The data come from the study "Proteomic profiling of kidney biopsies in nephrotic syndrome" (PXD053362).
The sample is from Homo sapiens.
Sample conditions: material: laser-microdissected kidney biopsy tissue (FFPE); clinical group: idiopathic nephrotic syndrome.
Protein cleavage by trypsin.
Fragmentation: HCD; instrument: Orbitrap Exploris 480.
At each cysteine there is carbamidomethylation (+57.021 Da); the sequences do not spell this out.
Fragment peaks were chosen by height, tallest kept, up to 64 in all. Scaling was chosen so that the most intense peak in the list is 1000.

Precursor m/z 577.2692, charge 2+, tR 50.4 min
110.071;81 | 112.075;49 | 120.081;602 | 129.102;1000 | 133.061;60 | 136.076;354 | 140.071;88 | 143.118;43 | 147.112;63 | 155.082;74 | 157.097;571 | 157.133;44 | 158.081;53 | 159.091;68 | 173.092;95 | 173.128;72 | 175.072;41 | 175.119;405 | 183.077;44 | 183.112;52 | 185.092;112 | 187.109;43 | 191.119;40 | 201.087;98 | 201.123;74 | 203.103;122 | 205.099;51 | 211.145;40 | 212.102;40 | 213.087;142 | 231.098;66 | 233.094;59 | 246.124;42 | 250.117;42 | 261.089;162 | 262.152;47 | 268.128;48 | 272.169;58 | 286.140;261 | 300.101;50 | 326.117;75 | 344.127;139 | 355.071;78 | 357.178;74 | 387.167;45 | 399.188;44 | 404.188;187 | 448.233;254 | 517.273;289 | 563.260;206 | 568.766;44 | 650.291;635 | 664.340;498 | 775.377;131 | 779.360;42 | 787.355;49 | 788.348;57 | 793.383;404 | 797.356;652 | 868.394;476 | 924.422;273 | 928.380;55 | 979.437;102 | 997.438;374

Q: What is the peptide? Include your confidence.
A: GVEAFSDCLR
Match probability: 99%

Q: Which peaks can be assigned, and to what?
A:
- y1, 175.119
- y3, 448.233
- y4, 563.260
- y5, 650.291
- y6, 797.356
- y6++, 399.188
- y7, 868.394
- y8, 997.438
- b2, 157.097
- b3, 286.140
- b4, 357.178
- y6-H2O, 779.360
- b3-H2O, 268.128
- a2, 129.102
- internal EA-CO, 173.092
- internal EA-H2O, 183.077
- internal EA, 201.087
- immonium F, 120.081

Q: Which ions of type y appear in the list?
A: y1, y3, y4, y5, y6, y7 and y8.

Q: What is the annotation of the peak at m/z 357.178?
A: That's b4 at m/z 357.178, in other words the first 4 residues (GVEA), charge 1+.

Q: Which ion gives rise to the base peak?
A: The peak at m/z 129.102 is assigned to a2, which represents the first 2 residues (GV), charge 1+, minus CO.

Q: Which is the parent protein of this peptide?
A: D-beta-hydroxybutyrate dehydrogenase, mitochondrial (BDH1, Q02338), residues 214 to 223.